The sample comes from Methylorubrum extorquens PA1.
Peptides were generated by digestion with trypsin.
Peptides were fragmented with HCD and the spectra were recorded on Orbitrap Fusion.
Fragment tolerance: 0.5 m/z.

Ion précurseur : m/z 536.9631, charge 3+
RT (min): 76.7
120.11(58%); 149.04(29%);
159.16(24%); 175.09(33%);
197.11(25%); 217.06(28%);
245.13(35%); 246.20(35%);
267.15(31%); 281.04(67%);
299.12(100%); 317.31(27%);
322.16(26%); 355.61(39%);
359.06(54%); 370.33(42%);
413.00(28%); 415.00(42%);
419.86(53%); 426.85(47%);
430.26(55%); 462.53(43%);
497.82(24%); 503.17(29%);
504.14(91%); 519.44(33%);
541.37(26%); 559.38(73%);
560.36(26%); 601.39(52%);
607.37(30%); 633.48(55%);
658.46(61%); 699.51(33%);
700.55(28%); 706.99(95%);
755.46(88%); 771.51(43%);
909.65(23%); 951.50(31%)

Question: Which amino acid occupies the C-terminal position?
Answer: The residue is arginine (R).

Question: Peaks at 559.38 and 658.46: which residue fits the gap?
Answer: The step is 99.08; valine (V) has residue mass 99.07 and matches it.

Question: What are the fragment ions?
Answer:
m/z 120.11: F immonium
m/z 159.16: y_3++
m/z 175.09: y_1
m/z 197.11: b_2
m/z 246.20: y_2
m/z 317.31: y_3
m/z 419.86: b_7++
m/z 430.26: y_4
m/z 504.14: y_13+++
m/z 519.44: y_9++
m/z 541.37: y_5-H2O
m/z 559.38: y_5
m/z 560.36: y_5 iso1
m/z 633.48: y_11++
m/z 658.46: y_6
m/z 706.99: y_12++
m/z 755.46: y_13++
m/z 771.51: y_7
m/z 951.50: b_8

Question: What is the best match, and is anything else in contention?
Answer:
1. VPFLDHELVELAAR [99%]